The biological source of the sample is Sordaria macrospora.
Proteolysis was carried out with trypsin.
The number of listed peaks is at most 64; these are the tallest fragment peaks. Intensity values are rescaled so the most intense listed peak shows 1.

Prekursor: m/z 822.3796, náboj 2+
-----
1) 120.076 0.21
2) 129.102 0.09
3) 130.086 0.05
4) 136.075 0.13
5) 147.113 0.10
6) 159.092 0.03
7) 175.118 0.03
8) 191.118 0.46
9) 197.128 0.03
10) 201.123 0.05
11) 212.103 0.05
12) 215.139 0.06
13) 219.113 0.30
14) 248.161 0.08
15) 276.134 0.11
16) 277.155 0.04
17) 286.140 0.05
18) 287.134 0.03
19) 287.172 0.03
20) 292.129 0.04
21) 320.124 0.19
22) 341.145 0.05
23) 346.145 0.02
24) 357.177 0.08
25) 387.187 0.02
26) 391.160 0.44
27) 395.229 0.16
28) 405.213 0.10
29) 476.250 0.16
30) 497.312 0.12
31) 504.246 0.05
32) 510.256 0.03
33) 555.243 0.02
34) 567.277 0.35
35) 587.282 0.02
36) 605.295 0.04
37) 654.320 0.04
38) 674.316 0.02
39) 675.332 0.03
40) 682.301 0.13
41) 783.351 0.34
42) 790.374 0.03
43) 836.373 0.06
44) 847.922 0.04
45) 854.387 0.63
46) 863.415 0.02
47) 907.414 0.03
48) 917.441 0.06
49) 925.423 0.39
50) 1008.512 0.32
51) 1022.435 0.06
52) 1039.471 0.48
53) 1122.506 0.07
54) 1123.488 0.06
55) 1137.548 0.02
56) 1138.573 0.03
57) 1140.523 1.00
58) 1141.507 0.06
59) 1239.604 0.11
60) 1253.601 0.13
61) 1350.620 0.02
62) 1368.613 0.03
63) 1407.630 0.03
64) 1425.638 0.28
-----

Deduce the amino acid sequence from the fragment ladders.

A neutral mass of 1642.745 Da follows from the precursor at m/z 822.3796 with charge 2+.

The y ions, taken from the C-terminus, build up from water plus a proton (19.018):
y1 147.113: +128.095 = K
y2 248.161: +101.048 = T
y3 395.229: +147.068 = F
y4 510.256: +115.027 = D
y5 567.277: +57.021 = G
y6 682.301: +115.024 = D
y7 783.351: +101.050 = T
y8 854.387: +71.036 = A
y9 925.423: +71.036 = A
y10 1039.471: +114.048 = N
y11 1140.523: +101.052 = T
y12 1253.601: +113.078 = L/I
y13 1368.613: +115.012 = D
y14 1425.638: +57.025 = G
Last y ion to MH+: 218.11 = tentatively A + F, order unknown

From the N-terminus, the b series, with one proton (1.007) as its origin:
b2 219.113: +218.106 = tentatively A + F, order unknown
b3 276.134: +57.021 = G
b4 391.160: +115.026 = D
b5 504.246: +113.086 = L/I
b6 605.295: +101.049 = T
b8 790.374: +185.079 = tentatively A + N, or G + Q, order unknown

Combined: {218.106}GDLTNAATDGDFTK. These steps give only the mass of each gap. I and L are not distinguished.

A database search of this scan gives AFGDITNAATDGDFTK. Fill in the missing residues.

- AF: calculated 218.106, observed 218.106
Peptide mass: 1642.747 Da (calculated).

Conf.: 0.99
Explained peaks: 147.113 [y1] | 248.161 [y2] | 395.229 [y3] | 510.256 [y4] | 567.277 [y5] | 682.301 [y6] | 783.351 [y7] | 854.387 [y8] | 925.423 [y9] | 1039.471 [y10] | 1140.523 [y11] | 1253.601 [y12] | 1368.613 [y13] | 1425.638 [y14] | 219.113 [b2] | 276.134 [b3] | 391.160 [b4] | 504.246 [b5] | 605.295 [b6] | 790.374 [b8] | 129.102 [y1-H2O] | 130.086 [y1-NH3] | 836.373 [y8-H2O] | 907.414 [y9-H2O] | 1022.435 [y10-NH3] | 1122.506 [y11-H2O] | 1123.488 [y11-NH3] | 1350.620 [y13-H2O] | 1407.630 [y14-H2O] | 587.282 [b6-H2O] | 191.118 [a2] | 476.250 [a5] | 197.128 [internal IT-H2O] | 215.139 [internal IT] | 286.140 [internal GDI] | 287.134 [internal TNA] | 320.124 [internal FGD] | 387.187 [internal GDIT]